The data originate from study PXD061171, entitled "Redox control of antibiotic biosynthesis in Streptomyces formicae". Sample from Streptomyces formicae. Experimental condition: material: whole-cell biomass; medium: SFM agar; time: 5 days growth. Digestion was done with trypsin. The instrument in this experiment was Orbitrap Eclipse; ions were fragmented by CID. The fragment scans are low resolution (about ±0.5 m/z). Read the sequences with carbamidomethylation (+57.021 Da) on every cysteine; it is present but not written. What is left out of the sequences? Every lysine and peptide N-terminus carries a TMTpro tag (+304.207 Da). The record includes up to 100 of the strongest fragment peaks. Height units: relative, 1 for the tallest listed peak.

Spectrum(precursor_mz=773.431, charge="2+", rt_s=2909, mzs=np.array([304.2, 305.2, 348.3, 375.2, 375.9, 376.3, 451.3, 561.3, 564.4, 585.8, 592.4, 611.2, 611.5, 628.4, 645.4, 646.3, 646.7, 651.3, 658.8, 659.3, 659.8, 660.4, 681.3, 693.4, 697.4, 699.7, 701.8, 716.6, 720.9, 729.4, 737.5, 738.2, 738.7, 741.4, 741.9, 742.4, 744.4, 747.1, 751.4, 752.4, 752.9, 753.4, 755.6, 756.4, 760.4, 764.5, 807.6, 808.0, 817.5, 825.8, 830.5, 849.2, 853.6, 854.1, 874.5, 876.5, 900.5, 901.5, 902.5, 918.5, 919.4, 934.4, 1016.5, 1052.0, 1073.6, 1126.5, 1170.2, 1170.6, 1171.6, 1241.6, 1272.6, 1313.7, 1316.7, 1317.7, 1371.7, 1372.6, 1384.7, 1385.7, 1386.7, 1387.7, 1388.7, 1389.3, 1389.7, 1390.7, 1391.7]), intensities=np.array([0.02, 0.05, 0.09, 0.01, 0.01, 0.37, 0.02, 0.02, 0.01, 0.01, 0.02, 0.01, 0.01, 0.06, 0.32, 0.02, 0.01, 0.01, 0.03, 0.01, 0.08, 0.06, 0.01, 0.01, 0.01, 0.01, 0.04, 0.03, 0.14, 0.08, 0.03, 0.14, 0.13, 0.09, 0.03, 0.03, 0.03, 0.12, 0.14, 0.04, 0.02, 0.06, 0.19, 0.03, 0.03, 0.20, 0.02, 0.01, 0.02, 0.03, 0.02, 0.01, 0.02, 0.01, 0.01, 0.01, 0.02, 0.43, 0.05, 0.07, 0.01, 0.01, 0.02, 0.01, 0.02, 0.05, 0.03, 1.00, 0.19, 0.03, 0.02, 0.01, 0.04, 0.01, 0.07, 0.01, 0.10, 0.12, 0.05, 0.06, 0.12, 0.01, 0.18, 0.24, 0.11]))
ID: APGDATTPTGVVR - 99%
Mods: only the fixed ones | Matched intensity: 50% | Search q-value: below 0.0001 | Protein match: Putative large secreted protein (KY5_1825, A0A291Q5T2) | Location: 419-431 | Observed mass: 1544.847 Da
Labelled peaks: y12 = 1170.6, y9 = 901.5, b1 = 376.3, b4 = 645.4, precursor-18(2+) = 764.5, y12+i = 1171.6, a1 = 348.3, y7 = 729.4, b7 = 918.5, b12 = 1371.7, y6 = 628.4, y9+i = 902.5, b7-18 = 900.5, y11 = 1073.6, y8 = 830.5, b6 = 817.5, b4+i = 646.3, b12+i = 1372.6, b7+i = 919.4